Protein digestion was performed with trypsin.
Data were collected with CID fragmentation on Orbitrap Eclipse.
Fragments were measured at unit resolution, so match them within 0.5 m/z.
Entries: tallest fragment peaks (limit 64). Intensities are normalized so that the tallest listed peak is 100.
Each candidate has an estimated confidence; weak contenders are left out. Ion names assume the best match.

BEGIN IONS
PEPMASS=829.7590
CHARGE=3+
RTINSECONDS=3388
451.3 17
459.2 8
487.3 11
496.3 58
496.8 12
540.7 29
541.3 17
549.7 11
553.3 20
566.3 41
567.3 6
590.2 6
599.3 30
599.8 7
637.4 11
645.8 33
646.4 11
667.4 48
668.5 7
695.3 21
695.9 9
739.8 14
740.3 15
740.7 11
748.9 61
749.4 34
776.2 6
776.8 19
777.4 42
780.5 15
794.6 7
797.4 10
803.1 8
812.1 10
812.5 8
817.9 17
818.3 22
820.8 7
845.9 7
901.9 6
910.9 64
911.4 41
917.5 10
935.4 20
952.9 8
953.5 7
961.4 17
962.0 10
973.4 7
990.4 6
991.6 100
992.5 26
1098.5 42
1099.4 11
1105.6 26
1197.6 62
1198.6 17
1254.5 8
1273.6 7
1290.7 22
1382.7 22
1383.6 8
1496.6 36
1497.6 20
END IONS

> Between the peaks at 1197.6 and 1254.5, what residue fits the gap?
The gap is 56.9, which matches glycine (G), residue mass 57.0.

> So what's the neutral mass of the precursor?
2486.255 Da. Working: subtract the proton mass 1.00728 from the m/z, then multiply by 3.

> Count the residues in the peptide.
It has 18 residues.

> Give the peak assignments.
451.3	y1
496.3	y6²⁺
549.7	b8²⁺
553.3	y7²⁺
566.3	y2
567.3	y2 M+1
590.2	b9-H2O²⁺
599.3	b9²⁺
645.8	y9²⁺
667.4	y3
668.5	y3 M+1
695.3	y10²⁺
739.8	b12-H2O²⁺
748.9	b12²⁺
776.8	y11²⁺
777.4	b5
780.5	y4
797.4	b13²⁺
901.9	b15-H2O²⁺
910.9	b15²⁺
917.5	b7-H2O
935.4	b7
961.4	b16²⁺
991.6	y6
992.5	y6 M+1
1098.5	b8
1099.4	b8 M+1
1105.6	y7
1197.6	b9
1198.6	b9 M+1
1254.5	b10
1273.6	y9-NH3
1290.7	y9
1382.7	b11
1383.6	b11 M+1
1496.6	b12
1497.6	b12 M+1

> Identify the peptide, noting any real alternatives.
1) (+304.21)-GGQDDGTYVGQNPNLTDK(+304.21) (0.99)

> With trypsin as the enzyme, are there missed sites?
None were missed.